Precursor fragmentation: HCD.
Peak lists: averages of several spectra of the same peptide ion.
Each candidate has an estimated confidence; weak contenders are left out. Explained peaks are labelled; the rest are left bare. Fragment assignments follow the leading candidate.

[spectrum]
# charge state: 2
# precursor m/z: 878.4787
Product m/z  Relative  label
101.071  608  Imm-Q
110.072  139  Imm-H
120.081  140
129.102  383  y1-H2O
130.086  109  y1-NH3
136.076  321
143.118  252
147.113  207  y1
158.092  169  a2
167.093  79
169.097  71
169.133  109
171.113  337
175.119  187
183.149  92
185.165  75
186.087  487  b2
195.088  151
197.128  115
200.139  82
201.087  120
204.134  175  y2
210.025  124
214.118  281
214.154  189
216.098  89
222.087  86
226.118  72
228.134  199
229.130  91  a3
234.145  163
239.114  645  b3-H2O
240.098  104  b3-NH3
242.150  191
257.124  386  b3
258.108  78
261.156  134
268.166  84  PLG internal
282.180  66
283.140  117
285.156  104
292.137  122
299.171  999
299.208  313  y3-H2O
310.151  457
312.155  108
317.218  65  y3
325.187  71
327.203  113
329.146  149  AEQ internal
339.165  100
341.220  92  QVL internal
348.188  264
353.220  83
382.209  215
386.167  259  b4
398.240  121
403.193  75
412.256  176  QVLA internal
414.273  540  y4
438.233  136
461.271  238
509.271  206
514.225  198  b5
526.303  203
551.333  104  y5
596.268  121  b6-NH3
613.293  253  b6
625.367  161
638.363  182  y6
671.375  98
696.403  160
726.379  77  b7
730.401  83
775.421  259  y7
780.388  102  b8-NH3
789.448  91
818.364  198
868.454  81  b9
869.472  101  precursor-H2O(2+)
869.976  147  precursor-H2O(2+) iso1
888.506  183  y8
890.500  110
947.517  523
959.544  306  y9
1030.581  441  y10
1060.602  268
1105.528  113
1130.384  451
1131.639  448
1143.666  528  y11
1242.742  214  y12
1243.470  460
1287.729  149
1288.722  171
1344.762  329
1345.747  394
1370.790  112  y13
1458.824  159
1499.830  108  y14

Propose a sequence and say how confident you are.
NAAEQVLAALHSHPLGK, very strong